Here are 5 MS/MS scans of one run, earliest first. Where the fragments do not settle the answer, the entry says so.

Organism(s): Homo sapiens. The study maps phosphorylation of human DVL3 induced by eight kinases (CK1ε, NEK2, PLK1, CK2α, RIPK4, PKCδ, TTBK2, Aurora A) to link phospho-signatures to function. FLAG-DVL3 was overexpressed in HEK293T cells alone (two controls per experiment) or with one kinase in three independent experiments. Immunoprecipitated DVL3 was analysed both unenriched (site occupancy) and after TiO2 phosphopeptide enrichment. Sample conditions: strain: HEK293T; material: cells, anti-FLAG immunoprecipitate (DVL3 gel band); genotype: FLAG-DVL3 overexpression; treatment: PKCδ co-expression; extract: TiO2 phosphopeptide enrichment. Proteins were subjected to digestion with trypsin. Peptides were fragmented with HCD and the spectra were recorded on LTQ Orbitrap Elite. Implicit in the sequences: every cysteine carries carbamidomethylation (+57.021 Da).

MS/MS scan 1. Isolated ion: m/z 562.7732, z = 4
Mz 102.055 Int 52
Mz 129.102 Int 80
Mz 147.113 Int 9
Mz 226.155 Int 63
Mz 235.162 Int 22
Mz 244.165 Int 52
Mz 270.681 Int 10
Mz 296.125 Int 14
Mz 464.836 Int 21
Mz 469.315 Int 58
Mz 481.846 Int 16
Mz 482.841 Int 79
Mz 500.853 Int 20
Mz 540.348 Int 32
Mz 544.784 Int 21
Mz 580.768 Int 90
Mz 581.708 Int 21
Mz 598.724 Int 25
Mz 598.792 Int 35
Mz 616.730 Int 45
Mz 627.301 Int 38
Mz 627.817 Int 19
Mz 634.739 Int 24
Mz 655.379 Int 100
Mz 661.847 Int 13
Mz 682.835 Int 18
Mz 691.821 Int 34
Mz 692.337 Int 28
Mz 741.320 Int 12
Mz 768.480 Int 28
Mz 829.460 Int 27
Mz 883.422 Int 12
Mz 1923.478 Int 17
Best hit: KVTKNEEPS[Phospho]EEEIDAPKPK
Confidence: 60%
Close rivals: KVT[Phospho]KNEEPSEEEIDAPKPK (30%)
Positional isomers that this scan does not fully resolve.
Source protein: Nucleolar RNA helicase 2 (DDX21, Q9NR30)
Annotated peaks (top candidate): 655.379 = y6 | 129.102 = y1-H2O | 226.155 = y2-H2O | 469.315 = y4 | 102.055 = imm. E | 244.165 = y2 | 627.301 = b11-H3PO4++ | 691.821 = b12-H3PO4++ | 540.348 = y5 | 235.162 = y4++ | 270.681 = y5++ | 147.113 = y1

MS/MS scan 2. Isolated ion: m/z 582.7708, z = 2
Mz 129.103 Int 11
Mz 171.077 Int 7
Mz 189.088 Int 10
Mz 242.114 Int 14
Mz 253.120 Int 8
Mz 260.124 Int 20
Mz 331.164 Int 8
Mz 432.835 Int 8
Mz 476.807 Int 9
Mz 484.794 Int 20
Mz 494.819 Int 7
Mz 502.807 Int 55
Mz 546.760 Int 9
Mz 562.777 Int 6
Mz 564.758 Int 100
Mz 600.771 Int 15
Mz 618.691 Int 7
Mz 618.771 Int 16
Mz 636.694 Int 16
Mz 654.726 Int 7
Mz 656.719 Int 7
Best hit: unidentified

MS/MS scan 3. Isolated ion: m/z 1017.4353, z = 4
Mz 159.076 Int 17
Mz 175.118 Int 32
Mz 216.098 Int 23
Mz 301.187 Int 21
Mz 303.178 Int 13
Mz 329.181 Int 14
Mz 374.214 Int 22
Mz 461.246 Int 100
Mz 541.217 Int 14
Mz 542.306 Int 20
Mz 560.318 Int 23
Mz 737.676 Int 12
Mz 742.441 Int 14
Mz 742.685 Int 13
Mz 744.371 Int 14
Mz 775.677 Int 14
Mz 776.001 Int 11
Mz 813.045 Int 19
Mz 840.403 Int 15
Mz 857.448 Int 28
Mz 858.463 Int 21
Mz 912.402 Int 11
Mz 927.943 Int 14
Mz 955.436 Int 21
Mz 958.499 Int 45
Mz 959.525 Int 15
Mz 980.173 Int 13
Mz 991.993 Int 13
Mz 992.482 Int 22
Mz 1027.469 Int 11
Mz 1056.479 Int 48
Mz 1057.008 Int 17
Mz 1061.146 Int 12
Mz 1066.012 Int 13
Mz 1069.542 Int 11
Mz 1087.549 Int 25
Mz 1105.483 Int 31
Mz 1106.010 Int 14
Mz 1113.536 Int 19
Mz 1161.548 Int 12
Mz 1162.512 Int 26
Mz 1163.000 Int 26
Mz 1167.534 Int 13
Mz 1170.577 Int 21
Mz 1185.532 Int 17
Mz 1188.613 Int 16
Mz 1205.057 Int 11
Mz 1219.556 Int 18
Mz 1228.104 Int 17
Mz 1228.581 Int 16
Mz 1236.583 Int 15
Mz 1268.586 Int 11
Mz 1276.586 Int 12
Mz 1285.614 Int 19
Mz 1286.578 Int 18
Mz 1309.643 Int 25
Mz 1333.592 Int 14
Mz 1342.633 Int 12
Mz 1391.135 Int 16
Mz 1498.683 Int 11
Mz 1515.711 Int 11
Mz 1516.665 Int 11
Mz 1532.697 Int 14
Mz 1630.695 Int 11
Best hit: TGGIGDSRPPSFHPHAGGGS[Phospho]QENLDNDTETDS[Phospho]LVSAQR
Confidence: 80%
Close rivals: TGGIGDSRPPSFHPHAGGGS[Phospho]QENLDNDTETDSLVS[Phospho]AQR (15%)
Positional isomers that this scan does not fully resolve.
Source protein: Segment polarity protein dishevelled homolog DVL-3 (DVL3, Q92997)
Annotated peaks (top candidate): 461.246 = y4 | 1056.479 = y9 | 958.499 = y9-H3PO4 | 175.118 = y1 | 1105.483 = b22++ | 857.448 = y8-H3PO4 | 1162.512 = b23++ | 1309.643 = b13 | 1087.549 = y10-H3PO4 | 216.098 = b3 | 560.318 = y5 | 374.214 = y3 | 955.436 = y8 | 301.187 = a4 | 542.306 = y5-H2O | 813.045 = b24+++ | 1113.536 = b23-H3PO4++ | 1286.578 = y11 | 159.076 = b2 | 1185.532 = y10 | 1188.613 = y11-H3PO4 | 840.403 = y7 | 744.371 = b8 | 1532.697 = y14-H3PO4 | 927.943 = b20-H3PO4++ | 329.181 = b4 | 1333.592 = b26++ | 303.178 = y2 | 1167.534 = y10-H2O | 1630.695 = y14

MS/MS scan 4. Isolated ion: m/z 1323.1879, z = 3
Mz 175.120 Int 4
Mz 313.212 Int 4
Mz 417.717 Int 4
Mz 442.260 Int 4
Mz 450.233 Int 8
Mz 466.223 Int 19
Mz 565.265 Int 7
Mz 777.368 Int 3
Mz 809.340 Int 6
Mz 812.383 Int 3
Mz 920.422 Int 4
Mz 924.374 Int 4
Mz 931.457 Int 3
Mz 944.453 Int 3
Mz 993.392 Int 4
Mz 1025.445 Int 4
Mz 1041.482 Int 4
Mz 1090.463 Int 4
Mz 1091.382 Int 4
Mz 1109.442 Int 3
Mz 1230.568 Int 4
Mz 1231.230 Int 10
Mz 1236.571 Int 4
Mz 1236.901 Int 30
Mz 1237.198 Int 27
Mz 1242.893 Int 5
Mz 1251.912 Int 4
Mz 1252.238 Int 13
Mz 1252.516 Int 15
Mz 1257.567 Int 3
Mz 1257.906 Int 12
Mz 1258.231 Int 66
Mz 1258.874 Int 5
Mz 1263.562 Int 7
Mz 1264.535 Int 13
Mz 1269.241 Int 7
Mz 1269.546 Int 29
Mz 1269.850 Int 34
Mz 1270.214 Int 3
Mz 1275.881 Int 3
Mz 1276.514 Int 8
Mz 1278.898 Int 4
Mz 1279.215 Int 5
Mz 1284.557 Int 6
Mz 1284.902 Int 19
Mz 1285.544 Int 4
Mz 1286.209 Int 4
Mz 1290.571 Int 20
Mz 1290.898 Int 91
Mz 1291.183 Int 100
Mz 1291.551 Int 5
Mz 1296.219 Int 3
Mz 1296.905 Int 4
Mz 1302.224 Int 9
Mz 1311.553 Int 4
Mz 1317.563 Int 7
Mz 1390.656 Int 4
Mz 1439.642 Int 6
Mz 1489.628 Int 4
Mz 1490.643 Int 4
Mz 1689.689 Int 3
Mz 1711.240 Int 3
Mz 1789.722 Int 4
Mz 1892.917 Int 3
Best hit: RREPGGYDSSSTLM[Oxidation]SS[Phospho]ELETTSFFDS[Phospho]DEDDSTSR
Confidence: 30%
Close rivals: RREPGGYDSSSTLM[Oxidation]S[Phospho]SELETTSFFDS[Phospho]DEDDSTSR (30%)
Positional isomers that this scan does not fully resolve.
Annotated peaks (top candidate): 466.223 = b8++ | 450.233 = y4 | 565.265 = y5 | 809.340 = y7 | 175.120 = y1 | 993.392 = y9-H3PO4 | 1025.445 = b18++ | 313.212 = b2 | 1091.382 = y9 | 1789.722 = b16-H2O | 442.260 = b3 | 924.374 = y8 | 931.457 = b8 | 777.368 = b14++ | 812.383 = b15-NH3++

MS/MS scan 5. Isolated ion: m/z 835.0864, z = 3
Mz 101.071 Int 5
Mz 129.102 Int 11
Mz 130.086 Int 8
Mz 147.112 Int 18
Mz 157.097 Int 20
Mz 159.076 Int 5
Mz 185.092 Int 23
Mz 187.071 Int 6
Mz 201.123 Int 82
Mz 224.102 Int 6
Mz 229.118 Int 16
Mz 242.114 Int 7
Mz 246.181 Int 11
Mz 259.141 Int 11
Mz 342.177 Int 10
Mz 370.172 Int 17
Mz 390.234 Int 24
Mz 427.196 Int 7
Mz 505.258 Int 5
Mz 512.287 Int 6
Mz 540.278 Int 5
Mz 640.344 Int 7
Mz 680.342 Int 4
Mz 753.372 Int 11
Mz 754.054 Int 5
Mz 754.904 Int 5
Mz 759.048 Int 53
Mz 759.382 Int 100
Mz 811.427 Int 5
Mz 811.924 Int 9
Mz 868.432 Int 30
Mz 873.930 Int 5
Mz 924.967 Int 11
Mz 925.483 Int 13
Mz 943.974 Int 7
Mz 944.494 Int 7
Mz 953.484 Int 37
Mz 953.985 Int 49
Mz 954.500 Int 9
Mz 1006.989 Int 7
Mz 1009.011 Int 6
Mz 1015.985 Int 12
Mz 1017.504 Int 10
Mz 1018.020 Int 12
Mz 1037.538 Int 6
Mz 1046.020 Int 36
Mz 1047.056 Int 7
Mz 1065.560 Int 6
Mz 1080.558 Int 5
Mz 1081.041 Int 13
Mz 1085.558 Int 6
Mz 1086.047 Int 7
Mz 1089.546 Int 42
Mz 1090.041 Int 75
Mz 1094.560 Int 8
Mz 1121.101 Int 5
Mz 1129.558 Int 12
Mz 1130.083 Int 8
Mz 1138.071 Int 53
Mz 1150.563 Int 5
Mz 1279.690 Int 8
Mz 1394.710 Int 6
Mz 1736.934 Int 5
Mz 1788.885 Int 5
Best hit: unidentified